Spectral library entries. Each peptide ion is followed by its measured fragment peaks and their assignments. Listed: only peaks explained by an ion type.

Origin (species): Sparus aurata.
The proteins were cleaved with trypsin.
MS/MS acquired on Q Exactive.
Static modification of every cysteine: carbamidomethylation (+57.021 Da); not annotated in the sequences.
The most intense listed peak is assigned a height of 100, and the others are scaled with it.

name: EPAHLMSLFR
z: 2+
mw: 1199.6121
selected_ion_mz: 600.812
mz_values: [84.045,86.097,102.055,104.053,110.071,120.081,173.128,175.118,181.108,199.107,201.123,209.103,322.186,417.187,452.246,522.302,591.806,653.341,766.423,903.486,974.518]
intensity_values: [11,100,13,10,37,46,11,25,7,6,24,7,7,17,15,11,29,30,27,8,9]
annotation: ["immonium E-H2O","immonium L/I","a1","immonium M","immonium H","immonium F","internal SL-CO","y1","internal AH-CO","a2","internal SL","internal AH","y2","b4-H2O","y7(2+)","y4","parent-H2O(2+)","y5","y6","y7","y8"]
Est. probability: 0.99

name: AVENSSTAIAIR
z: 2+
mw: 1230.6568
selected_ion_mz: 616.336
mz_values: [86.097,102.055,143.118,171.113,175.119,185.128,226.082,244.092,288.202,300.155,313.702,359.240,472.323,543.362,644.408,713.426,731.440,818.472,915.482,932.515,1043.545,1044.530,1061.557]
intensity_values: [14,6,100,62,17,4,16,8,13,6,5,36,20,27,36,4,47,39,7,52,7,11,36]
annotation: ["immonium L/I","immonium E","a2","b2","y1","internal AI","internal EN-H2O","internal EN","y2","b3","y6-H2O(2+)","y3","y4","y5","y6","y7-H2O","y7","y8","y9-NH3","y9","y10-H2O","y10-NH3","y10"]
Est. probability: 0.99

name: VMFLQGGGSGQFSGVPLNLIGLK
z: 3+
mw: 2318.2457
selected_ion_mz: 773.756
mz_values: [183.148,186.086,203.120,211.142,228.132,231.114,233.163,242.148,261.158,279.114,317.216,325.184,378.181,389.214,430.299,434.283,438.267,463.270,491.264,543.381,551.351,608.371,619.322,657.423,770.507,867.559,966.627,1023.647,1062.494,1110.677,1257.748]
intensity_values: [10,4,13,6,5,21,9,4,6,3,10,15,19,5,10,22,19,4,6,5,6,5,7,12,7,100,4,14,10,13,5]
annotation: ["internal PL-CO","internal QG","a2","internal PL","internal LN","b2","internal FL-CO","internal LQ","internal FL","internal MF","y3","internal PLN","b3","internal FLQ","y4","y8(2+)","internal PLNL","a4","b4","y5","internal PLNLI","internal PLNLIG","b5","y6","y7","y8","y9","y10","b11","y11","y12"]
Est. probability: 0.99